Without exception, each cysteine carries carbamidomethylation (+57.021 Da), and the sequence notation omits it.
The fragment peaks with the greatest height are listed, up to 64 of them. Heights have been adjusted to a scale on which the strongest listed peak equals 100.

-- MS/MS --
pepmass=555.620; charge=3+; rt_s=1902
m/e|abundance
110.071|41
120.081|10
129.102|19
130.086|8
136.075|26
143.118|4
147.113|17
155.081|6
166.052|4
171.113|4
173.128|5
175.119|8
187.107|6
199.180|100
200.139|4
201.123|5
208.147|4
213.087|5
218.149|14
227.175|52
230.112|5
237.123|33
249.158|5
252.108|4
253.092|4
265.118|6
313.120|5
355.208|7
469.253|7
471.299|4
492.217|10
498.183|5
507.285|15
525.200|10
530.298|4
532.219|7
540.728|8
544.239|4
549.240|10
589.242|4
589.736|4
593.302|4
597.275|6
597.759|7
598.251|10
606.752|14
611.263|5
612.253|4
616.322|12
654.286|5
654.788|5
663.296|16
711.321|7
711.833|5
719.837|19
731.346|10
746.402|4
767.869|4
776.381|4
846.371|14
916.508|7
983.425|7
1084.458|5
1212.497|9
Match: ILLIDNHDDFGGHAK
Confidence in the match: 0.99
Chemical formula: C74H113N21O23; Monoisotopic mass: 1663.8318 Da; Matched intensity: 65%; Cleavages seen: 13 of 14; Order not shown by the fragments: none
Peak annotations: H immonium (110.071) | F immonium (120.081) | y1-H2O (129.102) | y1-NH3 (130.086) | y1 (147.113) | a2 (199.180) | y2-H2O (200.139) | y2-NH3 (201.123) | y2 (218.149) | b2 (227.175) | int NH (252.108) | int HD (253.092) | y3 (355.208) | y5 (469.253) | y9(2+) (492.217) | y10-NH3(2+) (540.728) | y10(2+) (549.240) | y11(2+) (606.752) | y6 (616.322) | y12-H2O(2+) (654.286) | y12-NH3(2+) (654.788) | y12(2+) (663.296) | y13-NH3(2+) (711.321) | y13(2+) (719.837) | y7 (731.346) | y14-NH3(2+) (767.869) | y14(2+) (776.381) | y8 (846.371) | y9 (983.425) | y11 (1212.497)

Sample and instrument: Peptides were generated by digestion with trypsin. Spectra were recorded on Q Exactive using HCD fragmentation.